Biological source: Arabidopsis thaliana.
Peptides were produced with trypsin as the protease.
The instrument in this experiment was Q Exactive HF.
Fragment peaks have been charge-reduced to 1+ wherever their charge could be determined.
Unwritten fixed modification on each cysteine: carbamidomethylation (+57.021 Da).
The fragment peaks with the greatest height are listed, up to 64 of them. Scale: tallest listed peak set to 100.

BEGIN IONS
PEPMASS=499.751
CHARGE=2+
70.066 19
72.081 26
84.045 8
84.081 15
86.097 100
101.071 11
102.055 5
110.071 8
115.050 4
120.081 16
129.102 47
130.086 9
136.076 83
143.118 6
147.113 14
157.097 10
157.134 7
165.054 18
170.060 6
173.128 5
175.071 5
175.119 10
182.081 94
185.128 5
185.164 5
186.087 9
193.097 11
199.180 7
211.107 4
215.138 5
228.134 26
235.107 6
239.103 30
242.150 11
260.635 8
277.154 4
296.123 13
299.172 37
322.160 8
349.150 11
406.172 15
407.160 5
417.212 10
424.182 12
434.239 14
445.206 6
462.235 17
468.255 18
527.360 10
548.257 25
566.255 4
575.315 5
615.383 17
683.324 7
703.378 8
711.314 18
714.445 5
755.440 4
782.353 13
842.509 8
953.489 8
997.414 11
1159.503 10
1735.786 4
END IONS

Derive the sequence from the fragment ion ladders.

Since the precursor at m/z 499.751 has charge 2+, its neutral mass is 997.487 Da.

y ladder, read from the C-terminal end, beginning with water plus a proton (19.018):
y1 182.081: +163.063 = Y
y2 239.103: +57.022 = G
y3 296.123: +57.020 = G
y4 424.182: +128.059 = Q
Difference between MH+ and the last y ion: 574.31 = an unassigned stretch

b series from the N-terminal end, starting value H+ (1.007):
b2 228.134: +227.127 = perhaps A + R, or L/I + N, or Q + V (order unknown)
b3 299.172: +71.038 = A
b4 462.235: +163.063 = Y
b5 575.315: +113.080 = L/I
b6 703.378: +128.063 = Q
Last b ion to MH+ minus water: 277.11 = perhaps N + Y (order unknown)

What the steps support is [227.127 Da]AYLQGGY; they leave the rest open. Each L may be isoleucine.

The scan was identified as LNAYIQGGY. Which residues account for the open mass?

The gap of 227.127 is LN, calculated 227.127.
Peptide mass: 997.487 Da (calculated).

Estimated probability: 0.99
Labelled peaks:
86.097	L/I immonium
182.081	y1+
136.076	Y immonium
299.172	b3+
239.103	y2+
228.134	b2+
462.235	b4+
406.172	y4-H2O+
434.239	a4+
296.123	y3+
424.182	y4+
242.150	int. IQ
349.150	int. NAY
101.071	Q immonium
186.087	int. NA
84.045	Q-NH3 immonium
703.378	b6+
235.107	int. AY
445.206	b4-NH3+
575.315	b5+
407.160	y4-NH3+
115.050	int. GG
211.107	b2-NH3+
277.154	int. YI